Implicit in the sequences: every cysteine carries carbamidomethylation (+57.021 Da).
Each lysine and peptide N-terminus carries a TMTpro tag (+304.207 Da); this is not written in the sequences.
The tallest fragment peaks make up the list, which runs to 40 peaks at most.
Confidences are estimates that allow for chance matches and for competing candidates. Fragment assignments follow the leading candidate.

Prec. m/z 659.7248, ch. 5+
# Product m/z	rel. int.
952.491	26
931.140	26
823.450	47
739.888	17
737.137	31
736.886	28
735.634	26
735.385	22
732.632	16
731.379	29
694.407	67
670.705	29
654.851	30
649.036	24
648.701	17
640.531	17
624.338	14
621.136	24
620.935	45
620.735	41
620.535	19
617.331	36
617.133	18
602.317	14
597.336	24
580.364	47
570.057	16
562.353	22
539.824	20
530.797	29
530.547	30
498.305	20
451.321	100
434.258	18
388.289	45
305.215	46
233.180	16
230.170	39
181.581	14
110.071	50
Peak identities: y1 +K = 451.321, y2 +E = 580.364, y3 +N = 694.407, y4 +E = 823.450, y5 +E = 952.491, b1 +E = 434.258, b3++ +KE = 498.305, y2-H2O = 562.353, b4-H3PO4++ = 539.824, b5-H3PO4++ = 597.336, b6-H3PO4++ = 654.851, Imm-H = 110.071, whole tag = 305.215
Best match: EKET[Phospho]DDEKGT[Phospho]HEENEK
Confidence: 0.99
Chemical formula: C108[13C]28H222N26[15N]8O54P2; Theoretical neutral mass: 3293.5848 Da; Intensity explained: 43%; Source protein: RNA-binding protein NOB1, putative (PF3D7_0418700, Q8I1Q0); Order not fixed by the main ion series: K2-E3, T4-H11

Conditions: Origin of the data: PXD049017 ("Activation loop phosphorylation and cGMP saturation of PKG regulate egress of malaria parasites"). Sample origin: Plasmodium falciparum 3D7. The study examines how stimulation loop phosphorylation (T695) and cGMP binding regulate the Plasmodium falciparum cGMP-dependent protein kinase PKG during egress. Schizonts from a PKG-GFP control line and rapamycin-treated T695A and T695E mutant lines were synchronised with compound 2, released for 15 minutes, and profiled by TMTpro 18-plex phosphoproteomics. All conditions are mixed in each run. Sample conditions: strain: 3D7; material: schizonts; treatment: compound 2 for 2 h then washout for 15 min; extract: phosphopeptides (SMOAC TiO2 and Fe-NTA), high pH reversed-phase fraction; tmt mix: PKG-GFP control, pkg T695A and pkg T695E lines (rapamycin treated), 3 biological x 2 technical replicates; fraction: 4. Enzyme used for proteolysis: trypsin. For these measurements the instrument was Orbitrap Eclipse and fragmentation was done by HCD.